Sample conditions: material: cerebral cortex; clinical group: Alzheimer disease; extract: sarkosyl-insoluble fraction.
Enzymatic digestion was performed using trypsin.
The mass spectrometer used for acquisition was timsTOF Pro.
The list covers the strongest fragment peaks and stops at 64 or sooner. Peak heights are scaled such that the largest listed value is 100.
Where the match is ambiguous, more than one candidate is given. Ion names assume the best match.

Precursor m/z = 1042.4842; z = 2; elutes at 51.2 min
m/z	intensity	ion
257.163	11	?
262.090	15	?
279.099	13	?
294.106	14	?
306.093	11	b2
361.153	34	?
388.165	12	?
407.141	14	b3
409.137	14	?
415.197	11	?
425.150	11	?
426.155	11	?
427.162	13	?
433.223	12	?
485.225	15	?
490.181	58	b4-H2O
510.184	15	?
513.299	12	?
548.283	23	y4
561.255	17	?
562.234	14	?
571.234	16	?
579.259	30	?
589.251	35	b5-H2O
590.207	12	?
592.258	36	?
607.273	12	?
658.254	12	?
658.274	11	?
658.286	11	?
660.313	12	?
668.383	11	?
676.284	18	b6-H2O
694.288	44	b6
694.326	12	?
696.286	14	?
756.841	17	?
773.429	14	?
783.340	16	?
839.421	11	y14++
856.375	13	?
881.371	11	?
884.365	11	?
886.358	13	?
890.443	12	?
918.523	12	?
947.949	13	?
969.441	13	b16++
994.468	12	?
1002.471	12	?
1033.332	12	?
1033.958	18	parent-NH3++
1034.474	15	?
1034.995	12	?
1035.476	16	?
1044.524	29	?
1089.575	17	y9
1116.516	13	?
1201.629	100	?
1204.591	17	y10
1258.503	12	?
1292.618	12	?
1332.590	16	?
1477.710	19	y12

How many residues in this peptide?
It has 17 residues.

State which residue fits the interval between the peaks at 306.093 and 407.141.
The difference is 101.048, which corresponds to threonine (T), residue mass 101.048.

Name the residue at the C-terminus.
K = lysine.

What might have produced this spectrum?
C[Propionamide]MTTVSWDGDKLQC[Propionamide]VQK
Conf.: 99%

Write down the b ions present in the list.
b2, b3, b6 and b16.